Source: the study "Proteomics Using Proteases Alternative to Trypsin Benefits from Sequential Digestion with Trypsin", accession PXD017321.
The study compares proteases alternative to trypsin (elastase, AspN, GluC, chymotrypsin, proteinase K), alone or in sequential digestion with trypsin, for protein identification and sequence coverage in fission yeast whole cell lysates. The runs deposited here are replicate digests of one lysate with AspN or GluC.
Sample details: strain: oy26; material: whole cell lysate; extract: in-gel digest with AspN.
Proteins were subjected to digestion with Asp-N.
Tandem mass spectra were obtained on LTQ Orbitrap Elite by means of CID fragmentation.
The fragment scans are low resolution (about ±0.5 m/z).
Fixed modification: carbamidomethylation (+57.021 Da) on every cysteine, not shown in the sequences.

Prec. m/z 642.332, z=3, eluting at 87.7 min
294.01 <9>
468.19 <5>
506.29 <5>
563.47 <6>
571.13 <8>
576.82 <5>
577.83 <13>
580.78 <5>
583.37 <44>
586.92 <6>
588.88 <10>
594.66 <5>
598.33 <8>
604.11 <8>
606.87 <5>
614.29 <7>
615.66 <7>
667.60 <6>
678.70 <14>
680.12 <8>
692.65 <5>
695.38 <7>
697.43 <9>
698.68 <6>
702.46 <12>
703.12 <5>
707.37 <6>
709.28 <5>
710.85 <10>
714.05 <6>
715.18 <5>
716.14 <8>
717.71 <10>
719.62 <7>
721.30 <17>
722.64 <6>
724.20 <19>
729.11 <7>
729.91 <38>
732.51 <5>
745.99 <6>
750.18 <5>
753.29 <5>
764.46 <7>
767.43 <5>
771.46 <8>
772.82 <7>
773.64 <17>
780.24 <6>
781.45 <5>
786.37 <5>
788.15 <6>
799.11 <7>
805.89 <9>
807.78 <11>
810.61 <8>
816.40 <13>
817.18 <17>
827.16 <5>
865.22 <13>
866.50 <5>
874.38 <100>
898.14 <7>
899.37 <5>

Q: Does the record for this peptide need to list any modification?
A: No, there is none to report.

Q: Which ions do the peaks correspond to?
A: y2 294.01 | y4 468.19 | y7 771.46 | b6 697.43 | b7 810.61 | b10(2+) 577.83 | b13(2+) 729.91 | b15(2+) 816.40 | b16(2+) 874.38 | b16(3+) 583.37 | b16-18(2+) 865.22

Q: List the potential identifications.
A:
  DAIRKLLSEKFGVSSDC [99%]

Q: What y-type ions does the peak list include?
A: y2, y4 and y7.